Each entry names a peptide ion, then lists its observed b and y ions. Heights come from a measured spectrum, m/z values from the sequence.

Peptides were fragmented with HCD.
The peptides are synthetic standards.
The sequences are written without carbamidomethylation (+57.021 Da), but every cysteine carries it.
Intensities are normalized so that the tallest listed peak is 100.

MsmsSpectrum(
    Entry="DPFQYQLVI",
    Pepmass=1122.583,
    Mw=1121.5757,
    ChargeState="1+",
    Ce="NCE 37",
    peakList=[
    (213.087, 74, "b2"),
    (360.155, 100, "b3"),
    (488.214, 72, "b4"),
    (651.277, 28, "b5"),
    (779.336, 10, "b6")
]
)

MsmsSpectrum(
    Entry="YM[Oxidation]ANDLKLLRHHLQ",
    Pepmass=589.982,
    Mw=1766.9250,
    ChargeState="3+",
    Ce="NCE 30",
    peakList=[
    (147.076, 70, "y1"),
    (260.160, 12, "y2"),
    (311.106, 16, "b2"),
    (382.143, 3, "b3"),
    (397.219, 5, "y3"),
    (458.777, 2, "y7 2+"),
    (522.825, 3, "y8 2+"),
    (534.278, 3, "y4"),
    (579.367, 14, "y9 2+"),
    (611.213, 3, "b5"),
    (636.880, 5, "y10 2+"),
    (686.364, 2, "b11 2+"),
    (690.379, 4, "y5"),
    (693.902, 17, "y11 2+"),
    (729.420, 100, "y12 2+"),
    (754.893, 7, "b12 2+"),
    (802.938, 24, "y13 2+"),
    (811.435, 7, "b13 2+"),
    (916.548, 6, "y7"),
    (1044.642, 2, "y8")
]
)

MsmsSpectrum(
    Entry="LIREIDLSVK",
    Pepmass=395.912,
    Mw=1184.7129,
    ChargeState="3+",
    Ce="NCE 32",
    peakList=[
    (147.113, 75, "y1"),
    (227.175, 12, "b2"),
    (246.181, 23, "y2"),
    (256.663, 7, "b4 2+"),
    (333.213, 30, "y3"),
    (446.297, 30, "y4"),
    (480.280, 40, "y8 2+"),
    (512.319, 24, "b4"),
    (536.822, 100, "y9 2+"),
    (561.324, 21, "y5"),
    (740.430, 36, "b6")
]
)

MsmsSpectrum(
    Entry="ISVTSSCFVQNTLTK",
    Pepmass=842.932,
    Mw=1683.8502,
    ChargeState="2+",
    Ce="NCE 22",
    peakList=[
    (147.113, 15, "y1"),
    (201.123, 27, "b2"),
    (248.160, 33, "y2"),
    (361.245, 19, "y3"),
    (401.239, 33, "b4"),
    (462.292, 14, "y4"),
    (488.271, 9, "b5"),
    (576.335, 40, "y5"),
    (599.300, 8, "y10 2+"),
    (693.340, 55, "y12 2+"),
    (704.394, 57, "y6"),
    (735.334, 18, "b7"),
    (742.874, 69, "y13 2+"),
    (786.390, 19, "y14 2+"),
    (803.462, 50, "y7"),
    (950.531, 46, "y8"),
    (981.471, 11, "b9"),
    (1109.530, 11, "b10"),
    (1110.561, 67, "y9"),
    (1197.593, 75, "y10"),
    (1284.625, 100, "y11"),
    (1324.620, 20, "b12"),
    (1385.673, 77, "y12")
]
)

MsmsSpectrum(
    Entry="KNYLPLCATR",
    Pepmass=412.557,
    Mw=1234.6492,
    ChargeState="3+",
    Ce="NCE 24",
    peakList=[
    (136.074, 1, "immonium Y"),
    (174.106, 1, "y3 2+"),
    (175.119, 6, "y1"),
    (243.145, 2, "b2"),
    (254.121, 10, "y4 2+"),
    (260.150, 2, "b4 2+"),
    (276.167, 8, "y2"),
    (308.676, 9, "b5 2+"),
    (347.204, 33, "y3"),
    (359.189, 15, "y6 2+"),
    (365.218, 1, "b6 2+"),
    (406.208, 10, "b3"),
    (445.234, 1, "b7 2+"),
    (507.234, 100, "y4"),
    (519.293, 75, "b4"),
    (616.345, 19, "b5"),
    (620.318, 15, "y5"),
    (717.371, 9, "y6"),
    (729.429, 15, "b6"),
    (889.460, 1, "b7")
]
)

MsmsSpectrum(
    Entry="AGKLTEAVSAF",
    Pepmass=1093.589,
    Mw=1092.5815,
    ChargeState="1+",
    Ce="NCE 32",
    peakList=[
    (166.086, 4, "y1"),
    (257.161, 32, "b3"),
    (370.245, 57, "b4"),
    (423.224, 6, "y4"),
    (471.293, 49, "b5"),
    (600.335, 59, "b6"),
    (671.372, 88, "b7"),
    (770.441, 100, "b8"),
    (857.473, 34, "b9"),
    (928.510, 34, "b10"),
    (965.530, 6, "y9")
]
)

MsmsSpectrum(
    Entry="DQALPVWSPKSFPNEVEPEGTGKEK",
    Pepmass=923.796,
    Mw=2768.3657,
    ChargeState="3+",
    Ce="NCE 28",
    peakList=[
    (244.093, 36, "b2"),
    (315.130, 88, "b3"),
    (423.222, 4, "y8 2+"),
    (428.214, 11, "b4"),
    (461.272, 1, "y4"),
    (525.267, 1, "b5"),
    (619.341, 3, "y6"),
    (624.335, 1, "b6"),
    (707.346, 3, "y13 2+"),
    (810.414, 1, "b7"),
    (845.436, 18, "y8"),
    (936.971, 10, "y17 2+"),
    (974.479, 5, "y9"),
    (980.487, 10, "y18 2+"),
    (1073.526, 14, "y19 2+"),
    (1073.547, 14, "y10"),
    (1123.060, 3, "y20 2+"),
    (1171.587, 100, "y21 2+"),
    (1228.129, 4, "y22 2+"),
    (1263.647, 4, "y23 2+"),
    (1413.686, 2, "y13")
]
)

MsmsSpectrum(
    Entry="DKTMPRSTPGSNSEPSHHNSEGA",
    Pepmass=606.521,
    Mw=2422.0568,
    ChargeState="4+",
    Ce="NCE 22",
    peakList=[
    (147.076, 19, "y2"),
    (244.129, 13, "b2"),
    (345.177, 4, "b3"),
    (453.882, 7, "b13 3+"),
    (468.202, 53, "y9 2+"),
    (502.878, 6, "y15 3+"),
    (558.258, 5, "b16 3+"),
    (573.270, 7, "b5"),
    (579.782, 7, "b11 2+"),
    (636.804, 17, "b12 2+"),
    (680.320, 20, "b13 2+"),
    (687.645, 6, "b19 3+"),
    (693.636, 15, "y20 3+"),
    (716.656, 21, "b20 3+"),
    (727.319, 100, "y21 3+"),
    (744.841, 38, "b14 2+"),
    (759.670, 43, "b21 3+"),
    (778.677, 11, "b22 3+"),
    (816.403, 7, "b7"),
    (935.397, 30, "y9")
]
)

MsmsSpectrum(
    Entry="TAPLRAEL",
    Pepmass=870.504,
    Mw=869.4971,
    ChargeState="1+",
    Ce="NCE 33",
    peakList=[
    (173.092, 7, "b2"),
    (270.145, 24, "b3"),
    (383.229, 9, "b4"),
    (488.283, 14, "y4"),
    (539.330, 100, "b5"),
    (610.367, 22, "b6"),
    (698.420, 49, "y6"),
    (739.410, 93, "b7"),
    (769.457, 18, "y7")
]
)

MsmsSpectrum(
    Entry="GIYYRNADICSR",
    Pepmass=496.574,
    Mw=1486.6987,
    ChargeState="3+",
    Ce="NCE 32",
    peakList=[
    (171.113, 6, "b2"),
    (175.119, 4, "y1"),
    (262.151, 2, "y2"),
    (268.136, 1, "y4 2+"),
    (334.176, 1, "b3"),
    (384.195, 1, "b6 2+"),
    (422.182, 8, "y3"),
    (496.241, 7, "y8 2+"),
    (533.769, 1, "b9 2+"),
    (535.266, 15, "y4"),
    (577.772, 24, "y9 2+"),
    (650.293, 6, "y5"),
    (659.304, 100, "y10 2+"),
    (835.373, 4, "y7"),
    (953.448, 2, "b8")
]
)

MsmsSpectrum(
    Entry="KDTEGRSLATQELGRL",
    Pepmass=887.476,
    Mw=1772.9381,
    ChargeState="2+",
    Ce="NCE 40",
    peakList=[
    (244.129, 4, "b2"),
    (288.203, 3, "y2"),
    (345.224, 9, "y3"),
    (458.309, 7, "y4"),
    (650.870, 9, "y12 2+"),
    (687.342, 6, "b6"),
    (715.392, 3, "y13 2+"),
    (765.915, 16, "y14 2+"),
    (774.374, 29, "b7"),
    (821.929, 4, "b15 2+"),
    (887.458, 100, "b8"),
    (1000.579, 3, "y9"),
    (1087.611, 8, "y10"),
    (1316.644, 3, "b12")
]
)

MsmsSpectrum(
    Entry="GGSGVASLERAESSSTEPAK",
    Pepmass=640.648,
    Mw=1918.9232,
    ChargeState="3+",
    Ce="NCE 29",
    peakList=[
    (115.050, 1, "b2"),
    (147.113, 3, "y1"),
    (202.082, 3, "b3"),
    (218.150, 1, "y2"),
    (259.104, 5, "b4"),
    (315.203, 12, "y3"),
    (358.172, 6, "b5"),
    (429.209, 1, "b6"),
    (444.245, 1, "y4"),
    (516.241, 1, "b7"),
    (545.293, 1, "y5"),
    (557.778, 1, "b12 2+"),
    (581.789, 3, "y11 2+"),
    (632.325, 2, "y6"),
    (646.310, 6, "y12 2+"),
    (702.852, 9, "y13 2+"),
    (719.357, 2, "y7"),
    (746.368, 40, "y14 2+"),
    (781.886, 100, "y15 2+"),
    (806.389, 4, "y8"),
    (831.421, 12, "y16 2+"),
    (859.931, 14, "y17 2+"),
    (903.447, 3, "y18 2+"),
    (914.469, 1, "b10"),
    (935.432, 1, "y9"),
    (985.506, 1, "b11"),
    (1006.469, 1, "y10")
]
)

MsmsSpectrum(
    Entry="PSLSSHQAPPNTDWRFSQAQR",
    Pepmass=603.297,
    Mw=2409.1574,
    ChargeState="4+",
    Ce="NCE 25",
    peakList=[
    (175.119, 4, "y1"),
    (185.092, 16, "b2"),
    (305.153, 7, "b6 2+"),
    (369.182, 56, "b7 2+"),
    (404.701, 68, "b8 2+"),
    (453.227, 9, "b9 2+"),
    (534.931, 76, "y13 3+"),
    (539.781, 86, "y8 2+"),
    (597.294, 38, "y9 2+"),
    (609.299, 15, "b6"),
    (666.813, 32, "b13 2+"),
    (705.003, 9, "y18 3+"),
    (737.358, 18, "b7"),
    (742.698, 40, "y19 3+"),
    (753.366, 38, "y12 2+"),
    (771.709, 48, "y20 3+"),
    (801.892, 100, "y13 2+"),
    (808.395, 31, "b8"),
    (837.411, 35, "y14 2+"),
    (837.903, 23, "b15 2+"),
    (901.440, 11, "y15 2+")
]
)

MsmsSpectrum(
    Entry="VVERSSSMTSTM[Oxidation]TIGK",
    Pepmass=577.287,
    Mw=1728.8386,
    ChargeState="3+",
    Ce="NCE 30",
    peakList=[
    (147.113, 34, "y1"),
    (199.144, 27, "b2"),
    (204.134, 39, "y2"),
    (333.678, 9, "y6 2+"),
    (373.196, 7, "b7 2+"),
    (377.194, 8, "y7 2+"),
    (418.266, 9, "y4"),
    (565.301, 36, "y5"),
    (658.352, 24, "b6"),
    (666.349, 47, "y6"),
    (745.384, 96, "b7"),
    (753.381, 81, "y7"),
    (766.358, 100, "y14 2+"),
    (815.892, 47, "y15 2+"),
    (854.429, 54, "y8"),
    (876.424, 92, "b8"),
    (977.472, 9, "b9")
]
)